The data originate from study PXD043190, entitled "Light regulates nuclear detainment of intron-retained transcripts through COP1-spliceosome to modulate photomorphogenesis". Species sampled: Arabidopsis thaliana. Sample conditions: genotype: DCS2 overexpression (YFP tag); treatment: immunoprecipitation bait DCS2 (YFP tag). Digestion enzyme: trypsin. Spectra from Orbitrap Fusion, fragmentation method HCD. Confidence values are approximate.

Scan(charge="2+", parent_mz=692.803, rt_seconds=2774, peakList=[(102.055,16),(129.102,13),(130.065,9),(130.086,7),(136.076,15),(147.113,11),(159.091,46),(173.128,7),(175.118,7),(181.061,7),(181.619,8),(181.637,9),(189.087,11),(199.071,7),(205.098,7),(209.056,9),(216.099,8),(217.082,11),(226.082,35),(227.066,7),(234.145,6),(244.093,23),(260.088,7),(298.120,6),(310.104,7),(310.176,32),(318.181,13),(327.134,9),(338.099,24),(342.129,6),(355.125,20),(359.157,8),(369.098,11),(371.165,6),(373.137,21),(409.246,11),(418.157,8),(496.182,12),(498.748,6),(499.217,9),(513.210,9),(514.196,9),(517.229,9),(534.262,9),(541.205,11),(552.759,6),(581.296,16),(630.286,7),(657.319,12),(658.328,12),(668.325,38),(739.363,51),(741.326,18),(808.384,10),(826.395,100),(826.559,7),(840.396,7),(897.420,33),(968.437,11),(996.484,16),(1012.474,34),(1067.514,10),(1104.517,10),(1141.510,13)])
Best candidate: ENEWSASGDVYK
Estimated confidence: confident, 99%
Formula: C60H85N15O23
Monoisotopic mass: 1383.5943 Da
Order taken from the database: E1-N2, G8-D9
Assigned peaks: 147.11 -> y1 | 310.18 -> y2 | 409.25 -> y3 | 581.30 -> y5 | 668.33 -> y6 | 739.36 -> y7 | 826.40 -> y8 | 1012.47 -> y9 | 1141.51 -> y10 | 244.09 -> b2 | 373.14 -> b3 | 129.10 -> y1-H2O | 130.09 -> y1-NH3 | 808.38 -> y8-H2O | 226.08 -> b2-H2O | 227.07 -> b2-NH3 | 355.13 -> b3-H2O | 541.21 -> b4-H2O | 102.06 -> a1 | 216.10 -> a2 | 260.09 -> int SGD | 359.16 -> int SGDV | 136.08 -> imm Y | 159.09 -> imm W